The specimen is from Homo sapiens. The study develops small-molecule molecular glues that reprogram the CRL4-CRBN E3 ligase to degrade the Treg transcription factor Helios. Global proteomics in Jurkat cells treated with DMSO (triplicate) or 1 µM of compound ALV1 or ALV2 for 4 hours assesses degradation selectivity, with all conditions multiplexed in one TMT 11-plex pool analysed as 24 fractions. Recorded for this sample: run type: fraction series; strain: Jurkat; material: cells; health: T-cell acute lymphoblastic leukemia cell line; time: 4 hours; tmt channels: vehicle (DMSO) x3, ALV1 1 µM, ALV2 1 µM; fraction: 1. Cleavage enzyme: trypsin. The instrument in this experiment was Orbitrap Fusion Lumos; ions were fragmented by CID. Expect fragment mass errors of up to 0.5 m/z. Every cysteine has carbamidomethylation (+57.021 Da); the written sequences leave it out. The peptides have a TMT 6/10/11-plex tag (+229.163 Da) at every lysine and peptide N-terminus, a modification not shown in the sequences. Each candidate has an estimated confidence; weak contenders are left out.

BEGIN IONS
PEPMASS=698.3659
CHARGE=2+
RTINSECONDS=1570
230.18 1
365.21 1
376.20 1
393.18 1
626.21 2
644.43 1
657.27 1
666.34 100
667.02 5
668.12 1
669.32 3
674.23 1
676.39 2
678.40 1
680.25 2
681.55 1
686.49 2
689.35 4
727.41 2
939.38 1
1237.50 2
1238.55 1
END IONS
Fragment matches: 376.20 is y1, 669.32 is b3, 689.35 is parent-H2O++
Call: YM(ox)EYSTK
Conf.: 90%
Mods: oxidation on M2; Monoisotopic mass: 1394.7157 Da; Matched intensity: 6%; Cleavages seen: 2 of 6; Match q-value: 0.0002; Organism: Homo sapiens